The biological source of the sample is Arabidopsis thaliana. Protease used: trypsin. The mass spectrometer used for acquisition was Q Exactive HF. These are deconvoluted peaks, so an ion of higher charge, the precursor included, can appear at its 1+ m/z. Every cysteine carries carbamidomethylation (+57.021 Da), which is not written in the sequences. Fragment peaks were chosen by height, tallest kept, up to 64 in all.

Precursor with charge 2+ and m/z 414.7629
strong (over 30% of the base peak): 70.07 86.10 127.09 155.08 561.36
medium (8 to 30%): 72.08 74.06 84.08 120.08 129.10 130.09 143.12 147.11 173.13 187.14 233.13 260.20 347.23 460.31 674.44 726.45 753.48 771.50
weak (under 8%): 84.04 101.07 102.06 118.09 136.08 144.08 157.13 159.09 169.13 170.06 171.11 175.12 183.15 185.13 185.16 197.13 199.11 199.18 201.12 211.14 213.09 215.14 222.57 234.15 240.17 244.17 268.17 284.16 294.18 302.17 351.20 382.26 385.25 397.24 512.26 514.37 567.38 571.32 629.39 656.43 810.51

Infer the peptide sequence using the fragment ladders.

The neutral mass is 827.511 Da for the 2+ precursor at m/z 414.7629.

Here is the y series, read from the C-terminus and starting from water plus a proton (19.018):
y1 147.11: +128.09 = K
y2 260.20: +113.09 = L/I
y3 347.23: +87.03 = S
y4 460.31: +113.08 = L/I
y5 561.36: +101.05 = T
y6 674.44: +113.08 = L/I
y7 771.50: +97.06 = P
Last y -> MH+ (whole peptide): 57.02 = G

The b series is read from the N-terminus and starts from a proton (1.007):
b2 155.08: +154.07 = possibly G + P
b3 268.17: +113.09 = L/I

With a calculated mass of 827.512 Da, GPLTLSLK is the matched peptide. Note that the steps do not separate L from I.

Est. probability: 99%
Peak identities:
  147.11 y1
  260.20 y2
  347.23 y3
  460.31 y4
  561.36 y5
  674.44 y6
  771.50 y7
  155.08 b2
  268.17 b3
  129.10 y1-H2O
  130.09 y1-NH3
  656.43 y6-H2O
  753.48 y7-H2O
  351.20 b4-H2O
  127.09 a2
  240.17 a3
  173.13 int LS-CO
  183.15 int PL-CO
  187.14 int LT-CO
  197.13 int LT-H2O
  201.12 int LS
  211.14 int PL
  215.14 int LT
  284.16 int TLS-H2O
  302.17 int TLS
  70.07 immonium P
  74.06 immonium T
  84.08 immonium K-NH3
  86.10 immonium L/I